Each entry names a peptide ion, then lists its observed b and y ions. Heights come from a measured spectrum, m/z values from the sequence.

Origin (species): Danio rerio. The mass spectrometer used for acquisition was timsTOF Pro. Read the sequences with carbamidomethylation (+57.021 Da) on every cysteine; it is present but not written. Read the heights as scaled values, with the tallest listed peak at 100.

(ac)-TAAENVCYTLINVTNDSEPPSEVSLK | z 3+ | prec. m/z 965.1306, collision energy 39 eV
260.197 / 59 "y2"
286.140 / 29 "b3"
347.229 / 34 "y3"
415.182 / 51 "b4"
428.742 / 65 "y8(2+)"
446.297 / 22 "y4"
529.225 / 16 "b5"
628.294 / 60 "b6"
651.315 / 7 "y12(2+)"
662.372 / 16 "y6"
701.838 / 8 "y13(2+)"
751.373 / 18 "y14(2+)"
759.425 / 29 "y7"
788.324 / 34 "b7"
808.394 / 27 "y15(2+)"
856.477 / 100 "y8"
864.936 / 31 "y16(2+)"
921.478 / 8 "y17(2+)"
951.388 / 38 "b8"
972.002 / 23 "y18(2+)"
985.520 / 14 "y9"
1052.435 / 6 "b9"
1053.534 / 22 "y19(2+)"
1072.552 / 13 "y10"
1133.549 / 18 "y20(2+)"
1165.519 / 7 "b10"
1183.083 / 5 "y21(2+)"
1187.579 / 5 "y11"
1240.105 / 7 "y22(2+)"
1278.604 / 8 "b11"
1301.622 / 5 "y12"

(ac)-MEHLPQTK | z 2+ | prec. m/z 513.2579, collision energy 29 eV
376.219 / 38 "y3"
440.160 / 100 "b3"
473.272 / 93 "y4"
553.244 / 50 "b4"
586.356 / 11 "y5"
650.297 / 18 "b5"
723.415 / 33 "y6"
778.355 / 9 "b6"
879.403 / 21 "b7"

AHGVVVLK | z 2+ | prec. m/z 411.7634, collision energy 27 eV
209.103 / 48 "b2"
260.197 / 51 "y2"
266.125 / 57 "b3"
359.265 / 9 "y3"
365.193 / 82 "b4"
458.334 / 43 "y4"
464.262 / 71 "b5"
563.330 / 100 "b6"
614.424 / 63 "y6"
676.414 / 37 "b7"
751.482 / 19 "y7"

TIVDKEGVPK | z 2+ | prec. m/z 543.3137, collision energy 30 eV
215.139 / 11 "b2"
244.166 / 12 "y2"
314.207 / 1 "b3"
343.234 / 5 "y3"
400.255 / 20 "y4"
429.234 / 8 "b4"
529.298 / 18 "y5"
557.329 / 2 "b5"
657.393 / 34 "y6"
686.372 / 6 "b6"
743.393 / 12 "b7"
772.420 / 65 "y7"
842.462 / 7 "b8"
871.488 / 100 "y8"
939.515 / 2 "b9"
984.572 / 5 "y9"

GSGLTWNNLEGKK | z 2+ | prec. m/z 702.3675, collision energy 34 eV
275.208 / 35 "y2"
315.166 / 75 "b4"
332.229 / 81 "y3"
416.214 / 66 "b5"
461.272 / 80 "y4"
574.356 / 41 "y5"
602.293 / 31 "b6"
688.399 / 20 "y6"
716.336 / 16 "b7"
802.442 / 100 "y7"
830.379 / 7 "b8"
943.463 / 19 "b9"
988.521 / 89 "y8"
1072.506 / 34 "b10"
1089.569 / 7 "y9"
1202.653 / 8 "y10"
1257.622 / 22 "b12"
1259.674 / 8 "y11"
1346.706 / 26 "y12"